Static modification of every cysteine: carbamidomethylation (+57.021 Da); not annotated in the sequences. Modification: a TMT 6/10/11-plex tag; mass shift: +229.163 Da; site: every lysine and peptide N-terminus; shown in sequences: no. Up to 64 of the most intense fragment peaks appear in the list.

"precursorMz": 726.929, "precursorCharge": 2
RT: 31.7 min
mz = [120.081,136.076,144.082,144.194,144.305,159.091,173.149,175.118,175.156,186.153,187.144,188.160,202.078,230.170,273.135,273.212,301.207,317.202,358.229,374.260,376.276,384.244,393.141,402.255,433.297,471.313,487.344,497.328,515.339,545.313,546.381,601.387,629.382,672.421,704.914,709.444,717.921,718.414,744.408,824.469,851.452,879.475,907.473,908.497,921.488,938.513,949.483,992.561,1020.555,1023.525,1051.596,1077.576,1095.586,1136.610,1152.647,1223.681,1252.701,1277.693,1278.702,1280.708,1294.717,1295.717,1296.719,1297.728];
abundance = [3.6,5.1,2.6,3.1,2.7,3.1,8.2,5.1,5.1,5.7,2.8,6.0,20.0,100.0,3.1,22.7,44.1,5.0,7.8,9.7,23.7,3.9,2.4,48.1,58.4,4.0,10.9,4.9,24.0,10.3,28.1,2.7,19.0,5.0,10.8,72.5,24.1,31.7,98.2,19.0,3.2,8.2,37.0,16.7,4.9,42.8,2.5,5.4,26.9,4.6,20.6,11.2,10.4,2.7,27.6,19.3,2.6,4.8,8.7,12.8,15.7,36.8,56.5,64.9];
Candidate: ATINDYLGK, probability 0.99
Formula: C60[13C]8H111N13[15N]2O19
Monoisotopic mass: 1451.8390 Da
Matched intensity: 69%
Precursor neutral mass: 1451.843 Da
Residues the ladder does not order: none
Fragment annotation:
| m/z | ion |
|---|---|
| 376.28 | y_1+ |
| 433.30 | y_2+ |
| 546.38 | y_3+ |
| 709.44 | y_4+ |
| 824.47 | y_5+ |
| 938.51 | y_6+ |
| 1051.60 | y_7+ |
| 1152.65 | y_8+ |
| 301.21 | b_1+ |
| 402.26 | b_2+ |
| 515.34 | b_3+ |
| 629.38 | b_4+ |
| 744.41 | b_5+ |
| 907.47 | b_6+ |
| 1020.56 | b_7+ |
| 1077.58 | b_8+ |
| 921.49 | y_6-NH3+ |
| 384.24 | b_2-H2O+ |
| 497.33 | b_3-H2O+ |
| 273.21 | a_1+ |
| 374.26 | a_2+ |
| 487.34 | a_3+ |
| 601.39 | a_4+ |
| 879.48 | a_6+ |
| 992.56 | a_7+ |
| 717.92 | precursor-H2O++ |
| 718.41 | precursor-NH3++ |
| 393.14 | int(NDY) |
| 136.08 | immonium Y |
| 230.17 | whole tag |

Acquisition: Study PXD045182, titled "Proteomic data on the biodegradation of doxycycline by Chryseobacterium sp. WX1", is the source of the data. Sample source (organism): Chryseobacterium sp. P567. Sample details: strain: WX1; material: cells; time: 24 h; medium: doxycycline degradation medium. The digest was prepared with trypsin. The peptide ions were fragmented by HCD; the mass spectrometer was Orbitrap Exploris 480.